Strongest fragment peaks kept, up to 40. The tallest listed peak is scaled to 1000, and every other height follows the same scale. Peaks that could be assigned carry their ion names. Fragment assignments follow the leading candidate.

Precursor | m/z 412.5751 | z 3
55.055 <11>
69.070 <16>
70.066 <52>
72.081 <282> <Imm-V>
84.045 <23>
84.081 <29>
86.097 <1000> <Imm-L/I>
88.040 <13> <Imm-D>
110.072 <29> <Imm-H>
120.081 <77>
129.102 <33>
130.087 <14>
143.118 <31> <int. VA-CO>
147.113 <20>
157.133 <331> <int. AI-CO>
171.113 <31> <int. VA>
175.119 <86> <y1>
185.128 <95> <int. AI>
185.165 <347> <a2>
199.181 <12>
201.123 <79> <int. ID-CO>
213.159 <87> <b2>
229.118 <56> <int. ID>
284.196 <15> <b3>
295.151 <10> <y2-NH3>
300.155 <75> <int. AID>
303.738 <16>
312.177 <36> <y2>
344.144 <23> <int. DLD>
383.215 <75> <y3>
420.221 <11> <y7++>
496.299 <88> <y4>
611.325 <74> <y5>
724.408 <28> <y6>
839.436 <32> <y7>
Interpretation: LVAIDLDLAHR
Match confidence: 99%
Molecular formula: C55H94N16O16
Matched intensity: 91%
Bonds covered: 9 of 10
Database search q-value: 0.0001
Observed mass: 1234.703 Da
Stretches of unproven order: L1-V2

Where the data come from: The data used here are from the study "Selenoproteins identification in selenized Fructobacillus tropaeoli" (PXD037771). Sample origin: Fructobacillus tropaeoli. The sample: strain: CRL 2034; material: cell-free extract; medium: MRSf; time: 24 h growth; extract: size-exclusion chromatography selenium peak fraction, trypsin digest. Protein cleavage by trypsin. Instrument used: Q Exactive HF. Fragmentation used: HCD.